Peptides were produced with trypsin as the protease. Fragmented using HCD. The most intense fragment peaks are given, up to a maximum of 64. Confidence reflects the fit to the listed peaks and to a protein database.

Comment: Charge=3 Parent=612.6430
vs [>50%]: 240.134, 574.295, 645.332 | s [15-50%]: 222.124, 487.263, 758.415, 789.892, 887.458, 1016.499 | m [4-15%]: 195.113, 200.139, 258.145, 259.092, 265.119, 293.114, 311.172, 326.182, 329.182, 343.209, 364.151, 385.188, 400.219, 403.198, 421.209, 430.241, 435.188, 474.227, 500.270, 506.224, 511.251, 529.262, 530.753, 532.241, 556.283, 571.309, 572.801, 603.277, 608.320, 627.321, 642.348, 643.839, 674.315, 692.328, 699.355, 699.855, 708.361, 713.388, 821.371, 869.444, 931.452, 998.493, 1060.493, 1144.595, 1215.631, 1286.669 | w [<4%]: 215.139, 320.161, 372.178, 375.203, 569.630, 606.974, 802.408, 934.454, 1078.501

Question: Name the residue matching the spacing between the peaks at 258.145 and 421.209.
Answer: Spacing 163.064 -> tyrosine (Y), residue mass 163.063.

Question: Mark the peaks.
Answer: y3 343.209; y4 430.241; y5 487.263; y6 574.295; y7 645.332; y8 758.415; y9 887.458; y10 1016.499; y11 1144.595; y11^2+ 572.801; y12 1215.631; y12^2+ 608.320; y13 1286.669; y13^2+ 643.839; y14^2+ 708.361; y15^2+ 789.892; y16^3+ 569.630; b2 258.145; b3 421.209; b6 692.328; b9 1078.501; y3-NH3 326.182; y6-H2O 556.283; y7-H2O 627.321; y9-H2O 869.444; y10-H2O 998.493; y14-H2O^2+ 699.355; b2-H2O 240.134; b3-H2O 403.198; b4-H2O 532.241; b5-H2O 603.277; b6-H2O 674.315; b7-H2O 802.408; b8-H2O 931.452; b9-H2O 1060.493; b9-H2O^2+ 530.753; p-NH3^3+ 606.974; int(AK) 200.139; int(EE) 259.092; int(YE-CO) 265.119; int(YE) 293.114; int(AKE-H2O) 311.172; int(AKE) 329.182; int(YEA) 364.151; int(EEL) 372.178; int(EAAK) 400.219; int(YEAA) 435.188; int(KEEL) 500.270; y14-H2O^2+ M+1 699.855

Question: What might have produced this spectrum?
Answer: EKYEAAKEELASGSPAR (prob. 0.99)